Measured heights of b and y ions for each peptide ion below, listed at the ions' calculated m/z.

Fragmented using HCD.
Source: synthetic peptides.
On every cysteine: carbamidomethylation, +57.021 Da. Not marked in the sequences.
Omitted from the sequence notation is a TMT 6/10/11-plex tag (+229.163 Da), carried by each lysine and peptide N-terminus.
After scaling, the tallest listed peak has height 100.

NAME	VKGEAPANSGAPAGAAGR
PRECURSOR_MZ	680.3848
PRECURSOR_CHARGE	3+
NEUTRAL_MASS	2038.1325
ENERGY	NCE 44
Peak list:
  (175.119 25) "y1"
  (232.140 6) "y2"
  (300.167 9) "y7^2"
  (303.178 7) "y3"
  (329.239 20) "b1"
  (343.752 6) "b2^2"
  (372.263 11) "b3^2"
  (374.215 5) "y4"
  (431.236 25) "y5"
  (436.784 100) "b4^2"
  (472.302 44) "b5^2"
  (502.273 26) "y6"
  (520.829 17) "b6^2"
  (556.347 22) "b7^2"
  (599.326 61) "y7"
  (613.369 28) "b8^2"
  (656.885 8) "b9^2"
  (670.363 11) "y8"
  (685.396 16) "b10^2"
  (720.914 7) "b11^2"
  (727.385 26) "y9"
  (743.518 8) "b3"
  (769.441 1) "b12^2"
  (814.417 23) "y10"
  (872.561 32) "b4"
  (928.460 18) "y11"
  (943.598 16) "b5"
  (999.497 16) "y12"
  (1040.651 2) "b6"
  (1096.549 28) "y13"
  (1111.688 3) "b7"
  (1167.587 11) "y14"
  (1225.730 2) "b8"
  (1296.629 2) "y15"
  (1353.651 6) "y16"
  (1369.784 2) "b10"
  (1710.908 2) "y17"
$$$$

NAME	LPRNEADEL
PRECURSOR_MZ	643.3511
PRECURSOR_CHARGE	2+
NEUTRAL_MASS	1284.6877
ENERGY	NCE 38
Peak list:
  (132.102 3) "y1"
  (261.145 1) "y2"
  (343.254 28) "b1"
  (355.729 3) "b4^2"
  (376.171 1) "y3"
  (420.250 13) "b5^2"
  (455.769 5) "b6^2"
  (513.282 100) "b7^2"
  (577.804 19) "b8^2"
  (596.408 1) "b3"
  (839.494 1) "b5"
  (943.448 19) "y8"
  (1025.558 4) "b7"
$$$$

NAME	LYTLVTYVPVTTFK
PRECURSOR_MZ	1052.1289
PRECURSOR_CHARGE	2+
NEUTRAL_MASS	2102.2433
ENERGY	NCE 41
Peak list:
  (343.254 88) "b1"
  (376.276 57) "y1"
  (506.318 70) "b2"
  (523.344 36) "y2"
  (607.365 100) "b3"
  (624.392 28) "y3"
  (720.449 80) "b4"
  (725.440 32) "y4"
  (819.518 50) "b5"
  (824.508 5) "y5"
  (920.565 38) "b6"
  (921.561 67) "y6"
  (1020.629 7) "y7"
  (1083.629 6) "b7"
  (1182.697 4) "b8"
  (1183.692 5) "y8"
  (1284.740 4) "y9"
$$$$

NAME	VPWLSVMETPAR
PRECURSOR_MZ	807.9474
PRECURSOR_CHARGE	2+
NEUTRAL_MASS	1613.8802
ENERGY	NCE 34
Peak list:
  (175.119 5) "y1"
  (329.239 100) "b1"
  (343.209 3) "y3"
  (426.291 1) "b2"
  (444.257 15) "y4"
  (573.299 2) "y5"
  (612.371 3) "b3"
  (643.832 7) "y11^2"
  (704.340 4) "y6"
  (725.455 4) "b4"
  (803.408 3) "y7"
  (812.487 3) "b5"
  (890.440 10) "y8"
  (911.555 3) "b6"
  (1003.524 6) "y9"
  (1042.596 1) "b7"
  (1171.638 4) "b8"
  (1189.603 3) "y10"
  (1272.686 3) "b9"
  (1286.656 60) "y11"
$$$$

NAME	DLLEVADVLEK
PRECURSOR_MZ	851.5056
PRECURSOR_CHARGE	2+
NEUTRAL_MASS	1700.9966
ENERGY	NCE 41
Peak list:
  (345.197 100) "b1"
  (376.276 48) "y1"
  (458.281 62) "b2"
  (505.318 27) "y2"
  (571.365 47) "b3"
  (618.402 23) "y3"
  (700.408 81) "b4"
  (717.471 25) "y4"
  (799.476 24) "b5"
  (832.498 10) "y5"
  (870.513 11) "b6"
  (903.535 15) "y6"
  (985.540 45) "b7"
  (1002.603 8) "y7"
  (1084.609 9) "b8"
  (1131.646 6) "y8"
  (1197.693 3) "b9"
  (1244.730 3) "y9"
  (1326.735 1) "b10"
  (1357.814 2) "y10"
$$$$

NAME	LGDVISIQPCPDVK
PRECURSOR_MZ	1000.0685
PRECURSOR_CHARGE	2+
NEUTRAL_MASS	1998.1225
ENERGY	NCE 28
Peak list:
  (343.254 12) "b1"
  (376.276 33) "y1"
  (400.276 3) "b2"
  (475.344 77) "y2"
  (515.303 62) "b3"
  (614.371 26) "b4"
  (687.424 29) "y4"
  (727.455 41) "b5"
  (814.487 24) "b6"
  (847.455 5) "y5"
  (927.571 39) "b7"
  (944.507 100) "y6"
  (1055.630 83) "b8"
  (1072.566 24) "y7"
  (1185.650 11) "y8"
  (1272.682 29) "y9"
  (1312.713 9) "b10"
  (1385.766 11) "y10"
  (1484.834 20) "y11"
  (1524.793 21) "b12"
  (1656.883 3) "y13"
$$$$

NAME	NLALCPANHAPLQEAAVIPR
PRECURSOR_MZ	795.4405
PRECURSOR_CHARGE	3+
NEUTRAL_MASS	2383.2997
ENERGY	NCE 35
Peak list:
  (175.119 8) "y1"
  (272.172 9) "y2"
  (344.213 6) "b1"
  (385.256 3) "y3"
  (457.297 11) "b2"
  (484.324 2) "y4"
  (528.334 25) "b3"
  (555.361 3) "y5"
  (610.824 16) "b9^2"
  (626.398 11) "y6"
  (641.418 32) "b4"
  (646.343 6) "b10^2"
  (751.411 1) "b12^2"
  (755.441 7) "y7"
  (801.449 50) "b5"
  (815.440 1) "b13^2"
  (883.500 9) "y8"
  (915.480 1) "b15^2"
  (950.999 2) "b16^2"
  (969.539 12) "b7"
  (996.584 5) "y9"
  (1083.582 31) "b8"
  (1093.636 100) "y10"
  (1164.674 21) "y11"
  (1220.641 2) "b9"
  (1291.678 2) "b10"
  (1301.732 5) "y12"
  (1415.775 3) "y13"
  (1486.812 1) "y14"
  (1583.865 2) "y15"
$$$$

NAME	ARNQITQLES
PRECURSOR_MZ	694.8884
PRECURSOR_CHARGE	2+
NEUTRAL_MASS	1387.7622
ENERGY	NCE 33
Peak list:
  (301.207 6) "b1"
  (348.177 11) "y3"
  (406.751 26) "b5^2"
  (457.274 31) "b6^2"
  (476.235 9) "y4"
  (521.304 100) "b7^2"
  (571.351 9) "b3"
  (699.410 17) "b4"
  (812.494 31) "b5"
  (913.542 29) "b6"
  (1041.600 23) "b7"
$$$$

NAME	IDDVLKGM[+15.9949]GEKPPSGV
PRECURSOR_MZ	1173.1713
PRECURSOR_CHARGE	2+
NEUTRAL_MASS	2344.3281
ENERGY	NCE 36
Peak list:
  (262.140 2) "y3"
  (343.254 11) "b1"
  (359.193 12) "y4"
  (456.245 100) "y5"
  (458.281 29) "b2"
  (573.308 61) "b3"
  (672.377 20) "b4"
  (766.923 2) "b10^2"
  (780.945 3) "y11^2"
  (785.461 20) "b5"
  (813.503 27) "y6"
  (887.021 8) "y13^2"
  (942.546 4) "y7"
  (944.534 6) "y14^2"
  (945.552 30) "b11^2"
  (994.079 5) "b12^2"
  (999.567 16) "y8"
  (1002.048 2) "y15^2"
  (1086.121 4) "b14^2"
  (1142.719 32) "b6"
  (1146.603 1) "y9"
  (1199.740 11) "b7"
  (1203.624 7) "y10"
  (1346.775 3) "b8"
  (1532.839 4) "b10"
  (1890.097 2) "b11"
$$$$

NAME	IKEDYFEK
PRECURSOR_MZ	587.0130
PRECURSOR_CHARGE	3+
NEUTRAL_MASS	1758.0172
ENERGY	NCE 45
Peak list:
  (343.254 28) "b1"
  (350.760 5) "b2^2"
  (376.276 46) "y1"
  (415.281 9) "b3^2"
  (472.794 100) "b4^2"
  (505.318 30) "y2"
  (554.326 9) "b5^2"
  (627.860 5) "b6^2"
  (652.387 23) "y3"
  (692.382 3) "b7^2"
  (700.512 3) "b2"
  (708.892 5) "y7^2"
  (815.450 29) "y4"
  (829.555 2) "b3"
  (930.477 9) "y5"
  (944.582 16) "b4"
  (1059.520 8) "y6"
  (1107.645 3) "b5"
  (1254.714 1) "b6"
$$$$

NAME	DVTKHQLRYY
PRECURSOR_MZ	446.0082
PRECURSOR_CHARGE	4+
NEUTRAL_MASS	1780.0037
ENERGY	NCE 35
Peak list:
  (182.081 7) "y1"
  (345.145 2) "y2"
  (345.197 23) "b1"
  (347.215 5) "b5^3"
  (389.901 8) "b6^3"
  (412.907 1) "y7^3"
  (440.227 11) "y6^2"
  (444.266 9) "b2"
  (451.789 100) "b4^2"
  (479.629 6) "b8^3"
  (501.246 5) "y3"
  (520.319 28) "b5^2"
  (545.313 4) "b3"
  (584.348 2) "b6^2"
  (614.330 20) "y4"
  (618.856 3) "y7^2"
  (640.890 1) "b7^2"
  (669.380 2) "y8^2"
  (742.388 24) "y5"
  (879.447 4) "y6"
$$$$

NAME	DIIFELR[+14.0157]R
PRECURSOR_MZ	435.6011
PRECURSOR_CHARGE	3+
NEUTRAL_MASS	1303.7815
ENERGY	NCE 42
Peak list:
  (175.119 57) "y1"
  (229.664 31) "y3^2"
  (294.185 2) "y4^2"
  (345.197 100) "b1"
  (367.719 5) "y5^2"
  (424.261 8) "y6^2"
  (458.281 71) "b2"
  (480.803 12) "y7^2"
  (571.365 30) "b3"
  (587.362 2) "y4"
  (718.434 10) "b4"
  (734.431 4) "y5"
  (847.476 5) "b5"
$$$$

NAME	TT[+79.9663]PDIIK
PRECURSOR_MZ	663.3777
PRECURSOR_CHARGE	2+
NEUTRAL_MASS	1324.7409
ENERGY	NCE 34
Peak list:
  (331.218 15) "b1"
  (376.276 50) "y1"
  (489.360 16) "y2"
  (512.232 29) "b2"
  (602.444 34) "y3"
  (717.471 4) "y4"
  (724.312 6) "b4"
  (814.524 100) "y5"
  (837.396 2) "b5"
  (950.480 2) "b6"
$$$$